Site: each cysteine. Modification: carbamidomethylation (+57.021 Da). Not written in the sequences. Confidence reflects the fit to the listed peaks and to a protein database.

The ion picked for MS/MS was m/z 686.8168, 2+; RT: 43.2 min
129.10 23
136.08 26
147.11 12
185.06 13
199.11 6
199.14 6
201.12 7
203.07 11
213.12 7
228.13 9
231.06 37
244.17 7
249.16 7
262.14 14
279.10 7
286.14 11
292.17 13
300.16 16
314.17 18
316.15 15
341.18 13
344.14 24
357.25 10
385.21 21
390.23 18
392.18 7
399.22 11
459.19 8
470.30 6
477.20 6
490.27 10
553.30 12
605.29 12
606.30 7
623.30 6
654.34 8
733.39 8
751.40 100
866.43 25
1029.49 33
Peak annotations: 129.10 y1-H2O | 136.08 Imm-Y | 147.11 y1 | 199.11 int. PT | 203.07 a2 | 231.06 b2 | 262.14 y2 | 279.10 int. YD | 292.17 int. YK | 316.15 a3 | 344.14 b3 | 390.23 y3 | 392.18 int. DIY | 477.20 int. YDPT | 490.27 int. PTYK | 553.30 y4 | 605.29 int. PTYKD | 654.34 y5 | 733.39 y6-H2O | 751.40 y6 | 866.43 y7 | 1029.49 y8
First choice: DDIYDPTYKDK [confident]
Modified residues: none
Elemental formula: C61H89N13O23
Precursor mass error: -0.3 ppm
Matched intensity: 70%
Bonds covered: 9 of 10
Protein's organism: Homo sapiens
Residues the ladder does not order: none

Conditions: The sample under study is from Homo sapiens. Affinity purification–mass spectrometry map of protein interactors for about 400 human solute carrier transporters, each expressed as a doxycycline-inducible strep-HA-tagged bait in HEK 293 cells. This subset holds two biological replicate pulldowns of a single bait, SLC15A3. Sample conditions: strain: HEK 293 Jump In T-REx; material: cells; genotype: overexpression of strep-HA-tagged SLC15A3; treatment: doxycycline induction; dose: 1 µg/mL doxycycline; time: 24 h induction; medium: high-glucose DMEM with 10% FBS; extract: StrepTactin affinity purification. Protein cleavage by trypsin. Recorded with HCD fragmentation (instrument: Q Exactive).